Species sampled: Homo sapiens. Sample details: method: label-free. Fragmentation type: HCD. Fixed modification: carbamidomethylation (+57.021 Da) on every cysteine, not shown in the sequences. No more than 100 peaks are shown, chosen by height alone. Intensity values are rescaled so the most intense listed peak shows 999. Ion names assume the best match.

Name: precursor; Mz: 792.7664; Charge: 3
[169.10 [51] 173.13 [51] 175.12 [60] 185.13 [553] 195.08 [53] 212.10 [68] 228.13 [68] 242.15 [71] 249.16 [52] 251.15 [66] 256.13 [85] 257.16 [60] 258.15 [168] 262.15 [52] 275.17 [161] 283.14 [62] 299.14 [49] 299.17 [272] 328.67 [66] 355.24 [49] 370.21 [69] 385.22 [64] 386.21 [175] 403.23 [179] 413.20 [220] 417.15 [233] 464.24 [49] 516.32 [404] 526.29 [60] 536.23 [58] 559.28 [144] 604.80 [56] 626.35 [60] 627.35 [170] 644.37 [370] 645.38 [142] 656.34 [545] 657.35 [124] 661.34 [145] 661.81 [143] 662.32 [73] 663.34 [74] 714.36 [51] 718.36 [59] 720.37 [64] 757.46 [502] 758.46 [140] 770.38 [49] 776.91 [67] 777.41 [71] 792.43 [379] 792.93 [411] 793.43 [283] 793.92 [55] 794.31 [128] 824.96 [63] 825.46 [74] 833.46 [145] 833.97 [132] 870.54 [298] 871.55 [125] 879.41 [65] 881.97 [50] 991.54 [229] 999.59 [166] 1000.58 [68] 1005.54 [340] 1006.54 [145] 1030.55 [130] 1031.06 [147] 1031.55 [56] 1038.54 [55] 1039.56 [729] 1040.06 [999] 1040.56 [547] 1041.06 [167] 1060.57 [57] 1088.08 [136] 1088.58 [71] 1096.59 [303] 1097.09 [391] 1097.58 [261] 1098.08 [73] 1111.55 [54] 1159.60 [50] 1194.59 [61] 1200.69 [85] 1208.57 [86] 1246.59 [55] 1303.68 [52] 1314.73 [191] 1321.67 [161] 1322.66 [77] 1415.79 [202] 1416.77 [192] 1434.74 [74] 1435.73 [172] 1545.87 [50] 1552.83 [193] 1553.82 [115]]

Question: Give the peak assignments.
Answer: 185.13 b(2)+, 212.10 int NP, 228.13 int IN, 242.15 int LQ, 251.15 int LH, 257.16 y(2)-H2O+, 258.15 y(2)-NH3+, 275.17 y(2)+, 299.17 b(3)+, 355.24 int LLQ, 370.21 int QLQ, 385.22 y(3)-H2O+, 386.21 y(3)-NH3+, 403.23 y(3)+, 413.20 int PSID, 516.32 y(4)+, 526.29 int PSIDL, 627.35 y(5)-NH3+, 644.37 y(5)+, 645.38 y(5)+ isotope, 663.34 int PSIDLH, 757.46 y(6)+, 758.46 y(6)+ isotope, 776.91 y(13)++, 777.41 y(13)++ isotope, 824.96 y(14)-NH3++, 825.46 y(14)-NH3++ isotope, 833.46 y(14)++, 833.97 y(14)++ isotope, 870.54 y(7)+, 881.97 y(15)-H2O++, 999.59 y(8)+, 1030.55 y(18)-H2O++, 1031.06 y(18)-H2O++ isotope, 1039.56 y(18)++, 1040.06 y(18)++ isotope, 1040.56 y(18)++ 2nd isotope, 1041.06 y(18)++ 3rd isotope, 1088.08 y(19)-NH3++, 1088.58 y(19)-NH3++ isotope, 1096.59 y(19)++, 1097.09 y(19)++ isotope, 1097.58 y(19)++ 2nd isotope, 1098.08 y(19)++ 3rd isotope, 1314.73 y(11)+, 1415.79 y(12)+, 1552.83 y(13)+, 1553.82 y(13)+ isotope

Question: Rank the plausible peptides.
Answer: AINPSIDLHTDSLELLQLQQK
P(correct): 99%

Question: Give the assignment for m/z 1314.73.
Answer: The ion observed at m/z 1314.73 is y(11)+. It represents the last 11 residues (DSLELLQLQQK), charge 1+.

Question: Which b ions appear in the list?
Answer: b2 and b3.

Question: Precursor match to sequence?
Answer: Theoretical m/z = 792.7638, thus error = +3.3 ppm.